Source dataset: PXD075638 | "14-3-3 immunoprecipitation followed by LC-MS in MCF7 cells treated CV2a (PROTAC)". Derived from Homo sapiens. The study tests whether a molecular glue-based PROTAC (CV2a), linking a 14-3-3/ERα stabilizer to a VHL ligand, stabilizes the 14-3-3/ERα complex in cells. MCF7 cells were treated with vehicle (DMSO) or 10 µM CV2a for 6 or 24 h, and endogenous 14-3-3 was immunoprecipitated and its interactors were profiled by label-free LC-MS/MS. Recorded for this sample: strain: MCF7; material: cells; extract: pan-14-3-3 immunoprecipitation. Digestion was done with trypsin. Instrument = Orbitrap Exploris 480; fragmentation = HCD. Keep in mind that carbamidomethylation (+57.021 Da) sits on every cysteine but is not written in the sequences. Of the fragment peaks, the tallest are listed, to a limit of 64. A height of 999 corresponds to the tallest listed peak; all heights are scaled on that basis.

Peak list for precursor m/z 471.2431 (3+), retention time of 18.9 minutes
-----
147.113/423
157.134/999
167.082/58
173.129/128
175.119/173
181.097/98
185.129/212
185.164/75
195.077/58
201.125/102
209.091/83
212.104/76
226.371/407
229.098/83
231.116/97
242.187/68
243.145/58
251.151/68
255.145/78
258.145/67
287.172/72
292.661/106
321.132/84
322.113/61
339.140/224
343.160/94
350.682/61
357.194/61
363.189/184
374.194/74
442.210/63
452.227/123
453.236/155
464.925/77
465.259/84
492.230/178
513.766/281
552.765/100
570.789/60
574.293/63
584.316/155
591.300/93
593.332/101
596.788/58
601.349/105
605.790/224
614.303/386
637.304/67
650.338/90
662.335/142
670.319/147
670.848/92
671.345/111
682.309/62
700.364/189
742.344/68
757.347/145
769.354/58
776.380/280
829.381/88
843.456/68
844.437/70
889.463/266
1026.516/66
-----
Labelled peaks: 147.113 is y(1)+, 363.189 is y(3)+, 492.230 is y(4)+, 591.300 is y(5)+, 662.335 is y(6)+, 776.380 is y(7)+, 889.463 is y(8)+, 1026.516 is y(9)+, 513.766 is y(9)++, 570.789 is y(10)++, 614.303 is y(11)++, 670.848 is y(12)++, 185.129 is b(2)+, 258.145 is y(2)-H2O+, 605.790 is y(11)-NH3++, 157.134 is a(2)+, 173.129 is internal LS-CO, 201.125 is internal LS, 251.151 is internal HL, 321.132 is internal SNH-H2O, 339.140 is internal SNH, 452.227 is internal LSNH, 671.345 is y(12)++ 13C
Top candidate: ALSNHLNAVESEK [confident, 99%]
Mods: none
Elemental formula: C59H98N18O22
Precursor error: -2.0 ppm
Backbone bonds with an ion: 11 of 12
Protein's organism: Homo sapiens
Measured neutral mass: 1410.707 Da
Termini: one end was not made by the enzyme